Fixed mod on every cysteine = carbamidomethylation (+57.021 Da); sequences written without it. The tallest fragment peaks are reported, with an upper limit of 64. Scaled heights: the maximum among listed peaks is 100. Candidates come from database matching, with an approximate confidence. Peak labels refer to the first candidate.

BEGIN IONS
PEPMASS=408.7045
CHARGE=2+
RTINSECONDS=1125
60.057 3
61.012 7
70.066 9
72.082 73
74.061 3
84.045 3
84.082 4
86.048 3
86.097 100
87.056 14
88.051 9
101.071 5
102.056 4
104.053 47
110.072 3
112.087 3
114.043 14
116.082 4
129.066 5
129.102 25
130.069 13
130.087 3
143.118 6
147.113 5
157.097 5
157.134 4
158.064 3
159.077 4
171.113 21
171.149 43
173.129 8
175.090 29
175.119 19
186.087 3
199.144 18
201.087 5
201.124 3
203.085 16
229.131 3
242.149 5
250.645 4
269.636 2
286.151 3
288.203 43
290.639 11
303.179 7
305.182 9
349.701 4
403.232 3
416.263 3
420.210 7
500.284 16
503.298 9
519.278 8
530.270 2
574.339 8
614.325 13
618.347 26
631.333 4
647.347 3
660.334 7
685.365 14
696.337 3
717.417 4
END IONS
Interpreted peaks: 175.119 [y1 +R]; 288.203 [y2 +L]; 403.232 [y3 +D]; 500.284 [y4 +P]; 250.645 [y4++]; 614.325 [y5 +N]; 685.365 [y6 +A]; 203.085 [b2 +MA]; 175.090 [a2]; 186.087 [int AN]; 70.066 [immonium P]; 86.097 [immonium L/I]; 87.056 [immonium N]; 104.053 [immonium M]; 112.087 [immonium R-NH3]
Candidate: MANPDLR (0.99)
PTMs: none
Formula: C33H57N11O11S
Mass error: -1.9 ppm
Share of listed intensity explained: 44%
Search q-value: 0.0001
From protein: Aromatic-amino-acid aminotransferase (tyrB, P95468)
Position in protein: 113-119
Organism: Paracoccus denitrificans
Measured neutral mass: 815.394 Da
Residues the ladder does not order: none

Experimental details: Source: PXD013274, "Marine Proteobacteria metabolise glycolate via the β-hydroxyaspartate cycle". The material is from Paracoccus denitrificans PD1222. Recorded for this sample: strain: PD1222; material: cells; time: mid-exponential phase; extract: SDS lysate, tryptic peptides (SP3). Digestion protease: trypsin. Recorded on Q Exactive.